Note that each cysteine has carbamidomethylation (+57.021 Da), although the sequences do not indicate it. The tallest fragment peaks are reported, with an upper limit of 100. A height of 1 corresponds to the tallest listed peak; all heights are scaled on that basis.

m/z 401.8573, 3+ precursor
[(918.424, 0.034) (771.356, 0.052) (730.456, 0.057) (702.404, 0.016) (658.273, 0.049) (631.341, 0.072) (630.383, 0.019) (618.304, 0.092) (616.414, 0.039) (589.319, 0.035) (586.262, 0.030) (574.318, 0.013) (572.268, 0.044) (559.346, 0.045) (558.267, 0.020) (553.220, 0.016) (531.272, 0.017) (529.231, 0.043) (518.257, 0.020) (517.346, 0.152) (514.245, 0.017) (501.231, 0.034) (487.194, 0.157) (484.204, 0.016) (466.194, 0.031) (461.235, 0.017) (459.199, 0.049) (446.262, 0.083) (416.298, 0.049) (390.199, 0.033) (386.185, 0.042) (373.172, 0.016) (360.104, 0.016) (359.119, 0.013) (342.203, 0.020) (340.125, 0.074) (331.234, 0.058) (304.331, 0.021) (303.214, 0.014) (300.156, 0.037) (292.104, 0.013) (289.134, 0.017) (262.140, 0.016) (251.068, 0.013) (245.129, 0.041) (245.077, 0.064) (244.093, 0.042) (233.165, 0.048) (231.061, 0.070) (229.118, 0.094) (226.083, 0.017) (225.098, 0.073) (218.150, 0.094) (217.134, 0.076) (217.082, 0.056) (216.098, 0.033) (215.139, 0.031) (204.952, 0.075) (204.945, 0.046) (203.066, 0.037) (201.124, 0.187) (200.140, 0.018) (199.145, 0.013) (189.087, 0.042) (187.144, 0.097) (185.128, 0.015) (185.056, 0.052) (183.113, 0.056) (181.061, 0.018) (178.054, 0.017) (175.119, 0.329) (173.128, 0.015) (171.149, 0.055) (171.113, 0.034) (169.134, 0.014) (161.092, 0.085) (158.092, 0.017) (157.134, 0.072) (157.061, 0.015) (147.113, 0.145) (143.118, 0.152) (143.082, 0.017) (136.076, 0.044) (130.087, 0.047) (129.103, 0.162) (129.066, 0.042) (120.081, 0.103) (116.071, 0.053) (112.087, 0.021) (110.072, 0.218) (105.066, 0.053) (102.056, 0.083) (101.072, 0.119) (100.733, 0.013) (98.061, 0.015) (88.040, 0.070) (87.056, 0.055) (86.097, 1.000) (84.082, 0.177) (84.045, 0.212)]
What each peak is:
* 175.119 = y1 +R
* 529.231 = y4 +CHG
* 658.273 = y5 +E
* 771.356 = y6 +I
* 386.185 = y6^2
* 918.424 = y7 +F
* 189.087 = b2 +TS
* 158.092 = y1-NH3
* 161.092 = a2
* 84.045 = immonium E-H2O
* 86.097 = immonium L/I
* 102.056 = immonium E
* 110.072 = immonium H
* 112.087 = immonium R-NH3
* 120.081 = immonium F
Peptide matches:
1) TSPFIECHGR (prob. 98%)
Mods: only the fixed ones | Elemental formula: C51H78N16O16S

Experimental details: Proteolytic enzyme: trypsin. Tandem mass spectra were obtained on Q Exactive.